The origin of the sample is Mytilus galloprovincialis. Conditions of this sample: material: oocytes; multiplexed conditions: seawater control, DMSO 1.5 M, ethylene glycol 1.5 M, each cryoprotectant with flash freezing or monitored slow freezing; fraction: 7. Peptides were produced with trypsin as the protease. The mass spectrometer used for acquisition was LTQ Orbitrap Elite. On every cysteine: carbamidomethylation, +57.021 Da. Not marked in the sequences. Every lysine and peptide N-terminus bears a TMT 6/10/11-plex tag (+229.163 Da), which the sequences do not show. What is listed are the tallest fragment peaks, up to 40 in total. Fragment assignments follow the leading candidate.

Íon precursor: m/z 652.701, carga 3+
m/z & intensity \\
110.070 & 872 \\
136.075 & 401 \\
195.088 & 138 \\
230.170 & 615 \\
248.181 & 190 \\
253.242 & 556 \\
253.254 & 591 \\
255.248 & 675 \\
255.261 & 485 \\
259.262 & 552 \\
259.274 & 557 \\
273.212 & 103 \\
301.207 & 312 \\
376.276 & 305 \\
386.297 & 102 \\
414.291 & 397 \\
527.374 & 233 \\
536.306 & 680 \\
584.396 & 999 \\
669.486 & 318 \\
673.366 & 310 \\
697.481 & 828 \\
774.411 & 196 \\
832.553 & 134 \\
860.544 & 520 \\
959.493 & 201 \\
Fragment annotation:
110.070 → Imm-H
136.075 → Imm-Y
195.088 → HG internal
230.170 → intact tag
273.212 → a1
301.207 → b1
376.276 → y1
386.297 → a2
414.291 → b2
527.374 → b3
536.306 → y2
584.396 → b4
669.486 → a5
673.366 → y3
697.481 → b5
774.411 → y4
832.553 → a6
860.544 → b6
959.493 → y6
Shortlist:
1. ALIGLYHGQTHCK (confident)
Mods: only the fixed ones
Matched intensity: 68%
Cleavages seen: 11 of 12
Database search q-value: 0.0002
Protein: Trifunctional enzyme subunit alpha, mitochondrial (MGAL_10B033388, A0A8B6CMG1)
Observed mass: 1955.081 Da